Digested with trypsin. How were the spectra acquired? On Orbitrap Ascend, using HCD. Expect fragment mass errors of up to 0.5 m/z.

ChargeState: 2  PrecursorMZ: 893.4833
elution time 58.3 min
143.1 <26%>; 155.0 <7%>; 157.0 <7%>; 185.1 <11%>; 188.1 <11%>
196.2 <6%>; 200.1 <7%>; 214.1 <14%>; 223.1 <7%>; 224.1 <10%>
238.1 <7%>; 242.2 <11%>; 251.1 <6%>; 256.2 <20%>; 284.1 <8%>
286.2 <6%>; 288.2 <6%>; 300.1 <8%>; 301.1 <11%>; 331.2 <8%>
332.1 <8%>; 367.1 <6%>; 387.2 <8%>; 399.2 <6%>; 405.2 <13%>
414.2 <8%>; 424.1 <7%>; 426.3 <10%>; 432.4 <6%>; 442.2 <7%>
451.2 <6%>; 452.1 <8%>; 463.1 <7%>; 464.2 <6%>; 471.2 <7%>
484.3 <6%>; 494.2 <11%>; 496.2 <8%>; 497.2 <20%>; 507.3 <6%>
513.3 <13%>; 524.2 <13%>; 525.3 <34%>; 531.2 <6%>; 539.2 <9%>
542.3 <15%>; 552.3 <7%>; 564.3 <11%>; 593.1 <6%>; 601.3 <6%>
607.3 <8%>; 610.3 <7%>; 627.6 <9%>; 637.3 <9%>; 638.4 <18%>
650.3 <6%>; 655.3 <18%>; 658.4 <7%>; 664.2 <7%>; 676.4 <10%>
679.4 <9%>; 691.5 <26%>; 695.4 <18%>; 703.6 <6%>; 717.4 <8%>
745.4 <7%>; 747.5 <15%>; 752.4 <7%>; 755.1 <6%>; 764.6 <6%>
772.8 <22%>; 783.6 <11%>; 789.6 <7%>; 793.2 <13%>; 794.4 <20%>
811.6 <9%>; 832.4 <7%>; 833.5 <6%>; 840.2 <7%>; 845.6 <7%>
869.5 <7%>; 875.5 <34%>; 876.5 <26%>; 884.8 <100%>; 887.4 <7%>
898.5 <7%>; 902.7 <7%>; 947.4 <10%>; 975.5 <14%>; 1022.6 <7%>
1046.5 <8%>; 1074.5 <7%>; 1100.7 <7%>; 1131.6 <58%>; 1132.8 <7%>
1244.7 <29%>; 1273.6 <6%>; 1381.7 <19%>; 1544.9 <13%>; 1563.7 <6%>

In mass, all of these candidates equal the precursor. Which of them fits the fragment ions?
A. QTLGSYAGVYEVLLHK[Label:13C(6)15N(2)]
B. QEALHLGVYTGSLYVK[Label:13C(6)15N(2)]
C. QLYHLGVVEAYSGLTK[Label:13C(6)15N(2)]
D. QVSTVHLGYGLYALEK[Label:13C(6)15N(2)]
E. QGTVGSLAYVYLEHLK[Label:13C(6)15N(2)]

Answer: C

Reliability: high, 99%
Ions assigned:
* 884.8 = p-H2O²⁺
* 1131.6 = y11
* 525.3 = b4-NH3
* 1244.7 = y12
* 691.5 = y13²⁺
* 876.5 = y8
* 772.8 = y14²⁺
* 794.4 = b7-NH3
* 256.2 = y2
* 1381.7 = y13
* 638.4 = b5-NH3
* 655.3 = b5
* 695.4 = b6-NH3
* 542.3 = b4
* 747.5 = y7
* 214.1 = a2
* 975.5 = y9
* 524.2 = b4-H2O
* 405.2 = b3
* 513.3 = y5
* 1544.9 = y14
* 242.2 = b2
* 676.4 = y6
* 426.3 = y4
* 224.1 = b2-H2O
* 811.6 = b7
* 637.3 = b5-H2O
* 387.2 = b3-H2O
* 496.2 = y5-NH3
* 1022.6 = b9-NH3
* 1074.5 = y10
* 238.1 = y2-H2O
* 155.0 = y1
* 658.4 = y6-H2O
* 1273.6 = b11